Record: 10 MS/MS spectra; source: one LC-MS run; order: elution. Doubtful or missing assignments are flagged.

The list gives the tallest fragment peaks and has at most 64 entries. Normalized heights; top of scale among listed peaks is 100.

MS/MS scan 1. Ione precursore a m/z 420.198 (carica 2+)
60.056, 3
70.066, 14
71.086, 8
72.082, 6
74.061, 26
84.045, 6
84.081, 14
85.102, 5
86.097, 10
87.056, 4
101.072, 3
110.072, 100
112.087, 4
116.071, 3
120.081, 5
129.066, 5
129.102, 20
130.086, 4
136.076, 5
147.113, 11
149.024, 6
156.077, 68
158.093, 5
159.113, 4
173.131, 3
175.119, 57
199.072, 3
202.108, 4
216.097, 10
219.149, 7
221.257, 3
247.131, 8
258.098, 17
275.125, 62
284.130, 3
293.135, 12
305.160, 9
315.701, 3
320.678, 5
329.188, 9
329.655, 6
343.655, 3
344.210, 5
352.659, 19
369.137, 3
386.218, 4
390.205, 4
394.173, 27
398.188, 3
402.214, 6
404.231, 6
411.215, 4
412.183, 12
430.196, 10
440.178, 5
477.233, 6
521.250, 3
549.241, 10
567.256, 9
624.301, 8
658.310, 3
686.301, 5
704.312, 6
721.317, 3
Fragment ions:
- 147.11: y1
- 390.21: y3
- 477.23: y4
- 624.30: y5
- 216.10: b2
- 129.10: y1-18
- 130.09: y1-17
- 721.32: y6-17
- 199.07: b2-17
- 74.06: a1
- 84.05: imm. E-18
- 84.08: imm. K-17
- 87.06: imm. N
- 120.08: imm. F
Peptide call: TNFSNEK
Estimated confidence: high
Bonds covered: 4 of 6 | Protein: Acylphosphatase-2 (ACYP2, P14621) | Residues: 79-85 | Organism: Homo sapiens | Residues the ladder does not order: T1-N2, N5-E6

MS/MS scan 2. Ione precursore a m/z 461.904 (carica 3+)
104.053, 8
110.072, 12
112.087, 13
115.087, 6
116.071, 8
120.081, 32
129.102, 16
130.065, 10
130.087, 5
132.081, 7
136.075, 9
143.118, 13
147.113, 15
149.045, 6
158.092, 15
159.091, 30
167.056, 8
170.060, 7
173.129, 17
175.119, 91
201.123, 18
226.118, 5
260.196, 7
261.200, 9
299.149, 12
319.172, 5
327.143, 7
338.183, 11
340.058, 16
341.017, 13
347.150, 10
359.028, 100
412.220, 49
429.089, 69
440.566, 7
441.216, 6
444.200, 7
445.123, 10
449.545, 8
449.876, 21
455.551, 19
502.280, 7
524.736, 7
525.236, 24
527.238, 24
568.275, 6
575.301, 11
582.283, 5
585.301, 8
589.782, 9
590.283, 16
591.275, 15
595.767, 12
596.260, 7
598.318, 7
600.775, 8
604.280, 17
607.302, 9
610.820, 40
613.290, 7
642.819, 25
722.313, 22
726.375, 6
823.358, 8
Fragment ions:
- 175.12: y1
- 607.30: y9^2
- 642.82: y10^2
- 158.09: y1-17
- 502.28: y4-64
- 575.30: y9-64^2
- 610.82: y10-64^2
- 143.12: a2
- 104.05: imm. M
- 110.07: imm. H
- 112.09: imm. R-17
Peptide call: VAERPQHM(+15.99)LMR
Estimated confidence: moderate
Alternatives: VAERPQHMLM(+15.99)R [very low]
Protein: Ribonucleoside-diphosphate reductase large subunit (RRM1, P23921) | Residues: 163-173 | Organism: Homo sapiens

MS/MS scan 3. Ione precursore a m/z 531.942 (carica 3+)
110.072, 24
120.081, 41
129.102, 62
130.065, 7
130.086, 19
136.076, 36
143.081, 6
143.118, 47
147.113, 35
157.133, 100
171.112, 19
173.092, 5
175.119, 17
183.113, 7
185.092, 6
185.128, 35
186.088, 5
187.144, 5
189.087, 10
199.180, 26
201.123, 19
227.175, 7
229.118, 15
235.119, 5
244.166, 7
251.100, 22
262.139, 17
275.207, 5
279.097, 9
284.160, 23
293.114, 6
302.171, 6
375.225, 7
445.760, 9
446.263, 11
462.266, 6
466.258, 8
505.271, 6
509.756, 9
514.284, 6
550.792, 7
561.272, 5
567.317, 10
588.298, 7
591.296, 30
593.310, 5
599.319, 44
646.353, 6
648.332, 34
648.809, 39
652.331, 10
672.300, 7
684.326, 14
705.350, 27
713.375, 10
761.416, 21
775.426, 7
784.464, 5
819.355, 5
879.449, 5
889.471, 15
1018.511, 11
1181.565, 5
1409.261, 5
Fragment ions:
- 147.11: y1
- 262.14: y2
- 375.23: y3
- 446.26: y4
- 775.43: y7
- 889.47: y8
- 1018.51: y9
- 509.76: y9^2
- 1181.57: y10
- 591.30: y10^2
- 648.81: y11^2
- 185.13: b2
- 705.35: b6
- 129.10: y1-18
- 130.09: y1-17
- 157.13: a2
- 136.08: imm. Y
Peptide call: ALIDYENSNKALDK
Estimated confidence: very high
Bonds covered: 10 of 13 | Protein: Sorting nexin-5 (SNX5, Q9Y5X3) | Residues: 315-328 | Organism: Homo sapiens | Residues the ladder does not order: A1-L2, S8-K10
Likely also present: STIIGESISR, 2+, precursor 531.79. Ions: y1 175.12, b2 189.09, b3 302.17, y4 462.27, y6 648.33, y7 761.42

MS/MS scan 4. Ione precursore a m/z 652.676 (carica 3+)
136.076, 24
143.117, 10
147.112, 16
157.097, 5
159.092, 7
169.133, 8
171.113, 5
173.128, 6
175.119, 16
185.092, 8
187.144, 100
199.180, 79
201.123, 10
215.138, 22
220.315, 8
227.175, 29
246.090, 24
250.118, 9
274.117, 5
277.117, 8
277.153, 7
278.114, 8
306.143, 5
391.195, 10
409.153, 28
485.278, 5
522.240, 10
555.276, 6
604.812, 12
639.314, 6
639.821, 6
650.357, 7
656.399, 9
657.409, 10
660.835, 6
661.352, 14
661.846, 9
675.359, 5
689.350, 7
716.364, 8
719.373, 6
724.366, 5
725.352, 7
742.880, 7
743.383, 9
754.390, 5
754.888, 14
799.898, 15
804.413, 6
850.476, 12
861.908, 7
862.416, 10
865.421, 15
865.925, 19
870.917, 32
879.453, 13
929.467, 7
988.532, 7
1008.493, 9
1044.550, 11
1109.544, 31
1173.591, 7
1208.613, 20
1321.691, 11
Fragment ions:
- 147.11: y1
- 675.36: y6
- 879.45: y8
- 1008.49: y9
- 1109.54: y10
- 555.28: y10^2
- 1208.61: y11
- 604.81: y11^2
- 1321.69: y12
- 661.35: y12^2
- 742.88: y13^2
- 799.90: y14^2
- 865.42: y15^2
- 227.18: b2
- 804.41: y7-18
- 862.42: y8-17
- 199.18: a2
- 391.20: internal NYL
- 409.15: internal MNY
- 136.08: imm. Y
- 743.38: y13^2 13C
- 865.93: y15^2 13C
Peptide call: LIMNYLVTEGFKEAAEK
Estimated confidence: very high
Bonds covered: 10 of 16 | Protein: Glucose-induced degradation protein 8 homolog (GID8, Q9NWU2) | Residues: 32-48 | Organism: Homo sapiens | Residues the ladder does not order: G10-F11, K12-E16
Likely also present: TLGSFEFEGHSLTQFVR, 3+, precursor 652.33. Ions: y1 175.12, b2 215.14, y5 650.36, y7 850.48, y9 1044.55, y10 1173.59

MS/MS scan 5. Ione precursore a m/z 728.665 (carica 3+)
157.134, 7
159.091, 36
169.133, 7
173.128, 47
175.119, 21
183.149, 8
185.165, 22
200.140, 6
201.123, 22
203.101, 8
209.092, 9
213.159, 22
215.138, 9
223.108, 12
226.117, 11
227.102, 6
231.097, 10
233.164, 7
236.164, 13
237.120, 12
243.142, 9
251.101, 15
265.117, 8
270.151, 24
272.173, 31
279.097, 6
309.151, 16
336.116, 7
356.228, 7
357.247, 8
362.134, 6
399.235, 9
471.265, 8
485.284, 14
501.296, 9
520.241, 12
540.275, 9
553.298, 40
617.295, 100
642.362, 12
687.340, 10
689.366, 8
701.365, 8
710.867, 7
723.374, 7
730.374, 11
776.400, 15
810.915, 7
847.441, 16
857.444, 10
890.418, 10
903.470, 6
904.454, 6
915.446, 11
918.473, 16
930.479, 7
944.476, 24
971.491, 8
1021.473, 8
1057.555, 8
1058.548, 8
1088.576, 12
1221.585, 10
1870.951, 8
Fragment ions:
- 520.24: y4
- 617.30: y5
- 309.15: y5^2
- 730.37: y6
- 1021.47: y17^2
- 553.30: y5-64
Peptide call: AAGYDLYSAYDYTIPPM(+15.99)EK
Estimated confidence: low

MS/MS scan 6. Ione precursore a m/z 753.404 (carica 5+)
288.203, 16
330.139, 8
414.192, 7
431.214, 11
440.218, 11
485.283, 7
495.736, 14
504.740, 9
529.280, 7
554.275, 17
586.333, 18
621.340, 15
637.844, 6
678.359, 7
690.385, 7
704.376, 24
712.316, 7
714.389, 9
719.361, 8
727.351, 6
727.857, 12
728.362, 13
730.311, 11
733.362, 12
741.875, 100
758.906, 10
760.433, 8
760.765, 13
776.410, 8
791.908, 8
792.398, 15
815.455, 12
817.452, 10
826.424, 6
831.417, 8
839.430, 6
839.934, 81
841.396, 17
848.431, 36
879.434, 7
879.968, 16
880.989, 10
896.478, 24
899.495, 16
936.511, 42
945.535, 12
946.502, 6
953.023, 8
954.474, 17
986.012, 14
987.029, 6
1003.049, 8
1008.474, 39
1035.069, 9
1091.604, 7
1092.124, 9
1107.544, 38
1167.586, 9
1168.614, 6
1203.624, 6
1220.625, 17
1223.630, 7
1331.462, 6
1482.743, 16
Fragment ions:
- 704.38: y6
- 817.45: y7
- 1203.62: y10
- 637.84: y11^2
- 758.91: y13^2
- 815.46: y14^2
- 879.97: y15^2
- 936.51: y16^2
- 1091.60: y19^2
- 848.43: b15^2
- 946.50: b17^2
- 1003.05: b18^2
- 529.28: y9-17^2
- 1220.63: y22-17^2
- 839.43: b15-18^2
- 839.93: b15-17^2
Peptide call: IQPKEEDQKPLTSSNPVLELELAEEKLPMTLSR
Estimated confidence: high
Bonds covered: 10 of 32 | Protein: Pre-mRNA-splicing factor 18 (PRPF18, Q99633) | Residues: 49-81 | Organism: Homo sapiens | Residues the ladder does not order: I1-S14, P16-V17, E21-L22, E24-K26, P28-R33

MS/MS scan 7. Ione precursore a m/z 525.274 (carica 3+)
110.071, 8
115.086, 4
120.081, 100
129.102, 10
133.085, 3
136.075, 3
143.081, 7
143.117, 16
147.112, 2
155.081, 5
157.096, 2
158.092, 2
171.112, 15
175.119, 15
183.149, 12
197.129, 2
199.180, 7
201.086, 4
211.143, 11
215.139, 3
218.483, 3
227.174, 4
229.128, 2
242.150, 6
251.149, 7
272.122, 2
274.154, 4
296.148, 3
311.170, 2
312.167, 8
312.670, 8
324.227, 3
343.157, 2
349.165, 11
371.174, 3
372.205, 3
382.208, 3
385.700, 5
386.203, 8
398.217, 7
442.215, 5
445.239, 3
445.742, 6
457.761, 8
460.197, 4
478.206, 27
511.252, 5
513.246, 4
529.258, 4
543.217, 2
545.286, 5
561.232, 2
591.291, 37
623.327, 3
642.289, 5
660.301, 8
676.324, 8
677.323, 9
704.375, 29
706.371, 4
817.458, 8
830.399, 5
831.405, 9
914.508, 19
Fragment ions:
- 175.12: y1
- 349.17: y3
- 478.21: y4
- 591.29: y5
- 296.15: y5^2
- 704.38: y6
- 817.46: y7
- 914.51: y8
- 457.76: y8^2
- 171.11: b2
- 242.15: b3
- 529.26: b6
- 660.30: b7
- 158.09: y1-17
- 229.13: y2-17
- 460.20: y4-18
- 511.25: b6-18
- 642.29: b7-18
- 143.12: a2
- 115.09: internal AA-28
- 143.08: internal AA
- 183.15: internal PL-28
- 199.18: internal LL-28
- 201.09: internal AE
- 211.14: internal PL
- 227.17: internal LL
- 272.12: internal AAE
- 324.23: internal PLL
Peptide call: VAAAESMPLLLECAR
Estimated confidence: very high
Bonds covered: 10 of 14 | Protein: Importin-5 (IPO5, O00410) | Residues: 721-735 | Organism: Homo sapiens | Residues the ladder does not order: V1-A2, A4-S6, C13-A14

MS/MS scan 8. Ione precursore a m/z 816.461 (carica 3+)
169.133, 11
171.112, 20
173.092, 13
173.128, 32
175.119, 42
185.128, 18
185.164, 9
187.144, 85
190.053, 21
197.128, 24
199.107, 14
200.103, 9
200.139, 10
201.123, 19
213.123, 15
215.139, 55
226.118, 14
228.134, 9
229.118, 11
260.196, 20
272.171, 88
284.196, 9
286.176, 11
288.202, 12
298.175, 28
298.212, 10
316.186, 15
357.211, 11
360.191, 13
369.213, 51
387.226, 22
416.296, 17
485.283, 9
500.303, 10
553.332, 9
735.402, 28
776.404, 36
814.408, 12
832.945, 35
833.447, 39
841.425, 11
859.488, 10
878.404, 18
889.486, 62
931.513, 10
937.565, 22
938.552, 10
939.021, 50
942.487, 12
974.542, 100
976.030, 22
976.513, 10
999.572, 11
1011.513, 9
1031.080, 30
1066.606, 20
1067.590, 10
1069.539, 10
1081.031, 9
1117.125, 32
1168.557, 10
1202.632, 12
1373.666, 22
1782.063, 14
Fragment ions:
- 175.12: y1
- 776.40: y13^2
- 832.95: y14^2
- 889.49: y15^2
- 939.02: y16^2
- 974.54: y17^2
- 1031.08: y18^2
- 1066.61: y19^2
- 1117.13: y20^2
- 215.14: b2
- 316.19: b3
- 387.23: b4
- 500.30: b5
- 197.13: b2-18
- 298.18: b3-18
- 369.21: b4-18
- 553.33: b6-18
- 187.14: a2
- 171.11: internal AV
- 173.09: internal TA
- 185.13: internal AI
- 284.20: internal IAV
- 286.18: internal LTA
- 357.21: internal TAIA
- 833.45: y14^2 13C
Peptide call: TLTAIAVILTNFHDGRPLPIER
Estimated confidence: high
Bonds covered: 9 of 21 | Protein: Helicase-like transcription factor (HLTF, Q14527) | Residues: 301-322 | Organism: Homo sapiens | Residues the ladder does not order: T1-L2, T10-E21

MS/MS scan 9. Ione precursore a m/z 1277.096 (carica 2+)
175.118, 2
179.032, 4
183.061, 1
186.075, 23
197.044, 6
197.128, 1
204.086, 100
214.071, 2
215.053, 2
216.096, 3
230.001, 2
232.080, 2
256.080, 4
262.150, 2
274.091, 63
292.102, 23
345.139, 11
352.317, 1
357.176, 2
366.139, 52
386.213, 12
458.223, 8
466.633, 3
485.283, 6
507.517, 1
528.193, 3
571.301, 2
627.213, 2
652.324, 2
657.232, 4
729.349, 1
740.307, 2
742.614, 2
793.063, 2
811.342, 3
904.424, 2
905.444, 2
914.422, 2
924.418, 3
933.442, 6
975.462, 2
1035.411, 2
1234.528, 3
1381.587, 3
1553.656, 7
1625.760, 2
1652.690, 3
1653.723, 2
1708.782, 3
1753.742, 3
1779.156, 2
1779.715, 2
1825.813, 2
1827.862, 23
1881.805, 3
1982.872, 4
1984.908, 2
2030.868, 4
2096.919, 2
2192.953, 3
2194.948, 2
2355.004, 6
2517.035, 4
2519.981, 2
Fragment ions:
- 175.12: y1
- 386.21: y3
- 485.28: y4
- 729.35: y6
- 933.44: y8
- 1234.53: y10
- 1553.66: y13
- 1881.81: y17
- 1982.87: y18
- 216.10: b2
- 345.14: b3
- 458.22: b4
- 571.30: b5
- 740.31: y12-17^2
Peptide call: TNEIITGATVGDFWDGFEDVPNR
Estimated confidence: very high
Bonds covered: 12 of 22 | Protein: Lysine-specific demethylase 3A (KDM3A, Q9Y4C1) | Residues: 1011-1033 | Organism: Homo sapiens | Residues the ladder does not order: T1-N2, G7-V10, G11-F13, W14-D15, G16-F17, E18-D19, P21-N22

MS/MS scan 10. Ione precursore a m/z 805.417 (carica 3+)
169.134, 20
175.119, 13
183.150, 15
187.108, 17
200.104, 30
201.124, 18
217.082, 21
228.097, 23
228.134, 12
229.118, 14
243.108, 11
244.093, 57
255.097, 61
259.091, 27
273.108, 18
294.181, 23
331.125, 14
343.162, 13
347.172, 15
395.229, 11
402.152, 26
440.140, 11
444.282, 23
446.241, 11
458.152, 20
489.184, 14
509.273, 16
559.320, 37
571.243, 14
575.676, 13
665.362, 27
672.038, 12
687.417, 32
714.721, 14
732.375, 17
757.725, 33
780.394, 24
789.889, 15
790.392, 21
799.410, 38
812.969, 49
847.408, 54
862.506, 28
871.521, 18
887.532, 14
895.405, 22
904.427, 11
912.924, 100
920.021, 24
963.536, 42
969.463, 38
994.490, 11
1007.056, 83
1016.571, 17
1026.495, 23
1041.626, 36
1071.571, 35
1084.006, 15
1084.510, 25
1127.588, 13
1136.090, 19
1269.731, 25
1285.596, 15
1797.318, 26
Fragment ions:
- 175.12: y1
- 559.32: y5
- 687.42: y6
- 887.53: y8
- 1016.57: y9
- 812.97: y14^2
- 862.51: y15^2
- 920.02: y16^2
- 963.54: y17^2
- 1007.06: y18^2
- 1071.57: y19^2
- 714.72: y19^3
- 1136.09: y20^2
- 273.11: b2
- 402.15: b3
- 489.18: b4
- 1285.60: b11
- 1127.59: y20-17^2
- 255.10: b2-18
- 799.41: precursor-18^3
Peptide call: (+42.01)-TEESSDVPRELIESIKDVIGR
Estimated confidence: very high
Bonds covered: 13 of 20 | Protein: F-actin-uncapping protein LRRC16A (CARMIL1, Q5VZK9) | Residues: 2-22 | Organism: Homo sapiens | Residues the ladder does not order: P8-L11, S14-I15, D17-G20
Likely also present: GSTDNLMDDIERAVDDGVNTFK, 3+, precursor 804.70. Ions: y2 294.18, y3 395.23, y4 509.27, y6 665.36, y7 780.39, y9 994.49

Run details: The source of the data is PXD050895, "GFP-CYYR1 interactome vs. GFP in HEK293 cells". This sample is of Homo sapiens origin. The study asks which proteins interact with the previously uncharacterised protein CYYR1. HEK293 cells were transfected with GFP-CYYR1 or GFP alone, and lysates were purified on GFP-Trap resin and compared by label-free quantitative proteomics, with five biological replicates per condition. Conditions of this sample: strain: HEK293; material: cell lysate; extract: GFP-Trap affinity pull-down. Enzyme used for proteolysis: trypsin. Acquired on Q Exactive HF-X with HCD.